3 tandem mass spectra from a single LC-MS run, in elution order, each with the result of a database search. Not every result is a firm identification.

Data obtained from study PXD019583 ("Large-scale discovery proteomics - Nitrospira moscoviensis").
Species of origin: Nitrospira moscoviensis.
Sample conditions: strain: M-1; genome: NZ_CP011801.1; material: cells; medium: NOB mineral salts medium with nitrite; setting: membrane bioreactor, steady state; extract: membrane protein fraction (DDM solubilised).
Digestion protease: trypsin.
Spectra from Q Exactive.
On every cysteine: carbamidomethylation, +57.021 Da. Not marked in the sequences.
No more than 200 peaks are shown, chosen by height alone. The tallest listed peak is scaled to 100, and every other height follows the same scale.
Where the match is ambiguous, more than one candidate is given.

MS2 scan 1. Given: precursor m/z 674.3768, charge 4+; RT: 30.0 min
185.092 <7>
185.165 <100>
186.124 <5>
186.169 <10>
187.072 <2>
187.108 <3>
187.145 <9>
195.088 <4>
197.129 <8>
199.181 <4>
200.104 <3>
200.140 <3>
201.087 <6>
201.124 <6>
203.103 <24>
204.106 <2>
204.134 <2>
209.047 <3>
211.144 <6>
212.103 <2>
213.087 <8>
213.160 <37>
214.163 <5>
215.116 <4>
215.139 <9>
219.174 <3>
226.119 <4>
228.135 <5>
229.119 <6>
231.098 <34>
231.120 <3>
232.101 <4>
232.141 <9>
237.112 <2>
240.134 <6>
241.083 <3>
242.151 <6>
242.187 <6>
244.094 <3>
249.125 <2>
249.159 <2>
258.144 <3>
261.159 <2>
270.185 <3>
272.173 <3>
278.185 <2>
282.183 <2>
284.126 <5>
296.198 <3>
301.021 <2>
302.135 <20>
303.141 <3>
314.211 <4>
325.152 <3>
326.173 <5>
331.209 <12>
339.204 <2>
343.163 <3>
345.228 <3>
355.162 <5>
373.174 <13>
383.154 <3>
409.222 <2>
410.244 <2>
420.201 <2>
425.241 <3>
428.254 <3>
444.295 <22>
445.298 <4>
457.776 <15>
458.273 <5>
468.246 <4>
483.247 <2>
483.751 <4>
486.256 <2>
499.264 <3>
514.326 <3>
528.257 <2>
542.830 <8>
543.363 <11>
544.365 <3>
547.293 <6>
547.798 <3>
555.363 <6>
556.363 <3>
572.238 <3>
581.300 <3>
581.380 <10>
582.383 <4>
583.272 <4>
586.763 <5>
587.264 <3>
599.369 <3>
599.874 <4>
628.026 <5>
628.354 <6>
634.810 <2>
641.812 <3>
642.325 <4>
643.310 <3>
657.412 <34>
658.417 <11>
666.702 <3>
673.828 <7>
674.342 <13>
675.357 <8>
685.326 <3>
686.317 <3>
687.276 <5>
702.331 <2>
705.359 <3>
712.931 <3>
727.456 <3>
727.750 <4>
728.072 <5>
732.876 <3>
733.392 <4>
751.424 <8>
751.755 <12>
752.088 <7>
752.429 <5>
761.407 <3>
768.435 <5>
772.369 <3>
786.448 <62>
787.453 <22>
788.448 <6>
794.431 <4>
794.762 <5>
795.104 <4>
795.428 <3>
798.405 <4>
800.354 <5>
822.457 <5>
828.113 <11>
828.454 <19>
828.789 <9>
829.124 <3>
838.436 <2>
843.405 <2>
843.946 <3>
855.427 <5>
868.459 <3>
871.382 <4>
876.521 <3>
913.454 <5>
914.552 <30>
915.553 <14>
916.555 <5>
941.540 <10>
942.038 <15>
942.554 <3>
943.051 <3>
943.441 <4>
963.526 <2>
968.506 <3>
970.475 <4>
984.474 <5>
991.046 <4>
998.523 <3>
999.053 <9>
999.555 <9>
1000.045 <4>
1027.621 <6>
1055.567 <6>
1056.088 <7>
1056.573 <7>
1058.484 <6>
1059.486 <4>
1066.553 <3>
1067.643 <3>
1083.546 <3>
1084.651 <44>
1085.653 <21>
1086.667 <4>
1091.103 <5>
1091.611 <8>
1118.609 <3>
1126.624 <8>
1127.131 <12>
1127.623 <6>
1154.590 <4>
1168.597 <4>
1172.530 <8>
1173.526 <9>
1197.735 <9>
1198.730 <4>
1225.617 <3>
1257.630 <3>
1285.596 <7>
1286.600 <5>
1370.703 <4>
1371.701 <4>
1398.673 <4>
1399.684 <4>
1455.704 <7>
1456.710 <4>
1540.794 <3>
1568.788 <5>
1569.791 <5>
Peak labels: 185.165 = a2, 186.169 = a2 M+1, 187.145 = LT-CO internal, 197.129 = LT-H2O internal, 200.140 = NL-CO internal, 201.087 = EA internal, 201.124 = IN(deam)-CO internal, 203.103 = TE-CO internal, 204.106 = TE-CO internal M+1, 213.087 = TE-H2O internal, 213.160 = b2, 214.163 = b2 M+1, 215.116 = y2-NH3, 215.139 = LT internal, 228.135 = NL internal, 229.119 = IN(deam) internal, 231.098 = TE internal, 232.101 = TE internal M+1, 232.141 = y2, 240.134 = KE-H2O internal, 242.187 = LK internal, 244.094 = EN internal, 258.144 = KE internal, 284.126 = TEA-H2O internal, 296.198 = b3-H2O, 302.135 = TEA internal, 303.141 = TEA internal M+1, 314.211 = b3, 331.209 = y3, 343.163 = DNL internal, 373.174 = TEAA internal, 425.241 = b4-H2O, 428.254 = GLKE internal, 444.295 = y4, 445.298 = y4 M+1, 457.776 = y8++, 514.326 = y9++, 542.830 = y10++, 543.363 = y5, 544.365 = y5 M+1, 599.369 = y11++, 599.874 = y11++ M+1, 628.026 = y17+++, 657.412 = y6, 658.417 = y6 M+1, 712.931 = y13++, 727.750 = y20+++, 751.424 = y21+++, 751.755 = y21+++ M+1, 752.088 = y21+++ M+2, 752.429 = y21+++ M+3, 768.435 = y7-H2O, 786.448 = y7, 787.453 = y7 M+1, 794.431 = y22+++, 794.762 = y22+++ M+1, 795.104 = y22+++ M+2, 828.113 = y23+++, 828.454 = y23+++ M+1, 828.789 = y23+++ M+2, 829.124 = y23+++ M+3, 914.552 = y8, 915.553 = y8 M+1, 916.555 = y8 M+2, 941.540 = y17++, 942.038 = y17++ M+1, 999.053 = y18++, 999.555 = y18++ M+1, 1027.621 = y9, 1055.567 = y19++, 1067.643 = y10-NH3, 1084.651 = y10, 1085.653 = y10 M+1, 1091.103 = y20++, 1091.611 = y20++ M+1, 1126.624 = y21++, 1127.131 = y21++ M+1, 1197.735 = y11, 1198.730 = y11 M+1
Peptide: VLTEAAIN(deam)GREDNLLGLKENVIVGR 0.70; VLTEAAINGREDN(deam)LLGLKENVIVGR 0.20
Same sequence; the site is what is uncertain.
From protein: DNA-directed RNA polymerase subunit beta' (rpoC, A0A0K2G9J9)
Protein positions: 1320-1344

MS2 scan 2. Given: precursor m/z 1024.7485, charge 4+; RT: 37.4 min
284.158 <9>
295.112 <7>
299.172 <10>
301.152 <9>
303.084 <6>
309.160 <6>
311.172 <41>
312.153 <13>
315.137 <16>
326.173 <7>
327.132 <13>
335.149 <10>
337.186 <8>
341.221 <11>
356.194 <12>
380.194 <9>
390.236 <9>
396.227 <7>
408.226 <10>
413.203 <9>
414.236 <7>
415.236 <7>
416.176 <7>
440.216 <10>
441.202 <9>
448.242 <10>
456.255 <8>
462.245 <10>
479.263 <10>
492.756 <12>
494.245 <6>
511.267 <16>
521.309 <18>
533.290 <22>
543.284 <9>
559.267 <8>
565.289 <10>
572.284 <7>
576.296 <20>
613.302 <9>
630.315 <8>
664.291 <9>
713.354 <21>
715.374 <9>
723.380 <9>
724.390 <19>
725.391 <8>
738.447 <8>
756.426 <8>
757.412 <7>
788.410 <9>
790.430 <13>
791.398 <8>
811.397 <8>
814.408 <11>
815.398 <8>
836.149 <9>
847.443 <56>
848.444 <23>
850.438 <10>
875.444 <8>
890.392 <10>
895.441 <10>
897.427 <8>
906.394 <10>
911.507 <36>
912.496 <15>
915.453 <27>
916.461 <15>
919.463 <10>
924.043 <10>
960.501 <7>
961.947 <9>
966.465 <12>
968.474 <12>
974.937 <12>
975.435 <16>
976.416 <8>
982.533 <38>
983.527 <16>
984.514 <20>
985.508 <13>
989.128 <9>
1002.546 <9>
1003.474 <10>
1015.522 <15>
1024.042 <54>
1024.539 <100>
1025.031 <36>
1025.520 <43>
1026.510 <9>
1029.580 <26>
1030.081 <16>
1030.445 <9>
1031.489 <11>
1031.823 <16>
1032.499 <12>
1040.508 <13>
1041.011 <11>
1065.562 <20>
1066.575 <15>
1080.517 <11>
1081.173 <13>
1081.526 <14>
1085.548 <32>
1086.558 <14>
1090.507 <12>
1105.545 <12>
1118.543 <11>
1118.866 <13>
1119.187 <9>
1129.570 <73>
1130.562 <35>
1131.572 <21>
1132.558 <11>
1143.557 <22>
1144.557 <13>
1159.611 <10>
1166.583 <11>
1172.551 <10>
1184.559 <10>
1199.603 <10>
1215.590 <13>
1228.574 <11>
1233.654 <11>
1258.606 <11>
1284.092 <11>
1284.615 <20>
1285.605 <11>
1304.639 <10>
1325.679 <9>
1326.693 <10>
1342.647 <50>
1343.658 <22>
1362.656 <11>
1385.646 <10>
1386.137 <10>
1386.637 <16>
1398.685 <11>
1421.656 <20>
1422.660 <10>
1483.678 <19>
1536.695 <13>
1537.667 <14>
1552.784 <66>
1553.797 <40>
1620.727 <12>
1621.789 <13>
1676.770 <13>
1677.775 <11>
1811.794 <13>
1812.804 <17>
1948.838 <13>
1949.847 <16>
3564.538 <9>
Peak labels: 335.149 = y2, 341.221 = b3, 448.242 = y3, 456.255 = b8++, 511.267 = PVWQ internal, 559.267 = y4-NH3, 565.289 = b10++, 572.284 = y9++, 576.296 = y4, 713.354 = y5, 814.408 = y6, 897.427 = y7-H2O, 906.394 = y14++, 911.507 = b8, 915.453 = y7, 916.461 = y7 M+1, 974.937 = y15++, 975.435 = y15++ M+1, 982.533 = b9, 983.527 = b9 M+1, 989.128 = y23+++, 1129.570 = b10, 1143.557 = y9, 1144.557 = y9 M+1, 1215.590 = b20++, 1258.606 = y10, 1325.679 = b12, 1326.693 = b12 M+1, 1421.656 = y11, 1422.660 = y11 M+1, 1536.695 = y12, 1621.789 = b14-H2O, 1811.794 = y14, 1812.804 = y14 M+1, 1948.838 = y15, 1949.847 = y15 M+1
Peptide: LLNGREIDAM(ox)PVWQMYLVHFQDYDLDTTHQICR as its M+2 isotope 0.90; LLNGREIDAM(ox)PVWQ(deam)MYLVHFQDYDLDTTHQICR as its M+1 isotope 0.05
The 1 Da shift has two readings: isotope or deamidation.
Elemental formula: C181H273N49O54S3
Theoretical neutral mass: 4092.9285 Da
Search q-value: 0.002
From protein: Putative Nitrite oxidoreductase, alpha subunit (NITMOv2_4538, A0A0K2GJY5)
Protein positions: 471-503

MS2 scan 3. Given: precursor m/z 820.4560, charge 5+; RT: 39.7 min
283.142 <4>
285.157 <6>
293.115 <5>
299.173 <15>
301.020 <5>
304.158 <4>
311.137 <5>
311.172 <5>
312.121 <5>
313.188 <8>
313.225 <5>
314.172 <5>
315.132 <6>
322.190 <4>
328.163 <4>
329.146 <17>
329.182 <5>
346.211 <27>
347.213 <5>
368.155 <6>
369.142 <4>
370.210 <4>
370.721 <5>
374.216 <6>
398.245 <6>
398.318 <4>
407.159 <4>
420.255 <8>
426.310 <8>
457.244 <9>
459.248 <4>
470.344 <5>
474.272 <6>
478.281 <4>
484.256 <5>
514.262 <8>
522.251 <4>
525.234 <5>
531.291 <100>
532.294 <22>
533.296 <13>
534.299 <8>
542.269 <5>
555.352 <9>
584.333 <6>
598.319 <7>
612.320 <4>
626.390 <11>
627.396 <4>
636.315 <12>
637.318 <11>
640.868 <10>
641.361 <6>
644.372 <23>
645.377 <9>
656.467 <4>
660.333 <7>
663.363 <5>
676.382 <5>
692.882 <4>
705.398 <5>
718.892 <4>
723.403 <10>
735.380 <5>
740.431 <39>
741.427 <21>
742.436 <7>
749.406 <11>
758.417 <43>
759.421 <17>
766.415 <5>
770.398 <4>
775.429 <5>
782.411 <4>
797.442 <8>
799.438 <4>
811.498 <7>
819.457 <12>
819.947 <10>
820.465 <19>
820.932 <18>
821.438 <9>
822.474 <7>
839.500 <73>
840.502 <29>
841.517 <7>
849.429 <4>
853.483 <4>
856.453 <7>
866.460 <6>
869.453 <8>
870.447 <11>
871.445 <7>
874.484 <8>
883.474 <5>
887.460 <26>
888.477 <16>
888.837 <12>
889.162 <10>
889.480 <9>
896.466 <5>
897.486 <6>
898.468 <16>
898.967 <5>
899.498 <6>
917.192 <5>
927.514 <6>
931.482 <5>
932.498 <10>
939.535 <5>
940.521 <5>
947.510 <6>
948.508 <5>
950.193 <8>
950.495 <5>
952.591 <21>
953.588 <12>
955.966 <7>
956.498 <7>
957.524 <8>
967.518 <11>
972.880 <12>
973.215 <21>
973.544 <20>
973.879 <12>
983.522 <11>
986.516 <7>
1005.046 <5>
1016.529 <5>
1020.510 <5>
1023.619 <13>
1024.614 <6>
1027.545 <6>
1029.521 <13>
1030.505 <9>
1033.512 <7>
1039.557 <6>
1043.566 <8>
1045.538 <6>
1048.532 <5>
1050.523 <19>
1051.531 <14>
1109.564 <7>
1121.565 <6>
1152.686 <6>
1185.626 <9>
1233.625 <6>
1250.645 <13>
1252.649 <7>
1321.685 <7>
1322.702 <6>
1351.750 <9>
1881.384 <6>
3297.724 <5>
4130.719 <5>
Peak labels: 285.157 = ANV internal, 293.115 = YE internal, 299.173 = QLG internal, 311.137 = AQE-H2O internal, 313.188 = IAQ internal, 313.225 = b3, 314.172 = y6-NH3++, 315.132 = EAN internal, 322.190 = LHA internal, 328.163 = QAQ internal, 329.146 = AQE internal, 329.182 = y3-NH3, 346.211 = y3, 347.213 = y3 M+1, 370.210 = AQLG internal, 370.721 = b7++, 398.245 = ANVI internal, 407.159 = YEN internal, 420.255 = b8++, 426.310 = b4, 457.244 = y4-NH3, 459.248 = HLHA internal, 474.272 = y4, 514.262 = y5-NH3, 531.291 = y5, 532.294 = y5 M+1, 533.296 = y5 M+2, 534.299 = y5 M+3, 555.352 = b5, 626.390 = b6, 627.396 = b6 M+1, 640.868 = b12++, 644.372 = y6, 645.377 = y6 M+1, 676.382 = b13++, 723.403 = b7-NH3, 740.431 = b7, 758.417 = y7, 759.421 = y7 M+1, 822.474 = b8-NH3, 839.500 = b8, 840.502 = b8 M+1, 869.453 = y8-H2O, 870.447 = y8-NH3, 871.445 = y8-NH3 M+1, 887.460 = y8, 952.591 = b9, 953.588 = b9 M+1, 1023.619 = b10, 1024.614 = b10 M+1, 1033.512 = y9-NH3, 1050.523 = y9, 1051.531 = y9 M+1, 1233.625 = y11-NH3, 1250.645 = y11, 1321.685 = y12, 1351.750 = b13
Peptide: KLALEANVIAQEAQLGQLLSHLHANIASLYENLGQAQK as its M+1 isotope 0.85; KLALEANVIAQEAQLGQLLSHLHAN(deam)IASLYENLGQAQK 0.05
The 1 Da shift has two readings: isotope or deamidation.
Elemental formula: C181H298N52O56
Theoretical neutral mass: 4096.2069 Da
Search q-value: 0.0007
From protein: Uncharacterized protein (NITMOv2_0316, A0A0K2G7A8)
Protein positions: 74-111